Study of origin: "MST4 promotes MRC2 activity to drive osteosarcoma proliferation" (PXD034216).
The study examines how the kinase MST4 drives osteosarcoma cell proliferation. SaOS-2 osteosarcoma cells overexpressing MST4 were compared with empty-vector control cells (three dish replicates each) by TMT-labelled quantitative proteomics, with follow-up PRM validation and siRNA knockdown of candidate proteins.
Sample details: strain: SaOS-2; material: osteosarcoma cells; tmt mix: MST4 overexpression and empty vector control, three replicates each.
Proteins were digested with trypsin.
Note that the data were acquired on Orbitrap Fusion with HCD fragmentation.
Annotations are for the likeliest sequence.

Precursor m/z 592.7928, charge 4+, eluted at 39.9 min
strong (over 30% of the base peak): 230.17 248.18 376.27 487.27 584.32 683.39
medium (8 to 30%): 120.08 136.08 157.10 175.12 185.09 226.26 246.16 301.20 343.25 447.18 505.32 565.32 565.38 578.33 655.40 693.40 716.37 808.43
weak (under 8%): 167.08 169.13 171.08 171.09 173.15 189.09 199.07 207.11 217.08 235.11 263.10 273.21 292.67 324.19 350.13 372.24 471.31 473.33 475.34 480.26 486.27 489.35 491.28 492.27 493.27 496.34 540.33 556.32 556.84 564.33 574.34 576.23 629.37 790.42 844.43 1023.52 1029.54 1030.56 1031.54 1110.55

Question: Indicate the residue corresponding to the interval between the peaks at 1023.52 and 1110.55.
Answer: A gap of 87.03 fits serine (S), residue mass 87.03.

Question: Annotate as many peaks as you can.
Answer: 376.27: y1; 505.32: y2; 693.40: y4; 808.43: y5; 1023.52: y7; 1110.55: y8; 301.20: b1; 372.24: b2; 487.27: b3; 584.32: b4; 683.39: b5; 574.34: y3-18; 790.42: y5-18; 273.21: a1; 655.40: a5; 157.10: internal PS-28; 167.08: internal PS-18; 171.08: internal TS-18; 185.09: internal PS; 189.09: internal TS; 199.07: internal ES-18; 207.11: internal SF-28; 217.08: internal ES; 235.11: internal SF; 263.10: internal FD; 350.13: internal SFD; 447.18: internal PSFD; 576.23: internal PSFDE; 120.08: immonium F; 230.17: cleaved tag

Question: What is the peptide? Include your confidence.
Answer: (+229.16)-AADPVPSFDESSQDTSEK(+229.16)
Probability correct: 0.99
Other contenders: none found

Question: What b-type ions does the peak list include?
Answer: b1, b2, b3, b4 and b5.

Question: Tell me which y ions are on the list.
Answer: y1, y2, y4, y5, y7 and y8.

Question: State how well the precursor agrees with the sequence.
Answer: Compared with the calculated m/z (592.7944), the error amounts to -2.6 ppm.

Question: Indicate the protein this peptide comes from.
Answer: ATPase family AAA domain-containing protein 5 (ATAD5, Q96QE3), residues 806 to 823.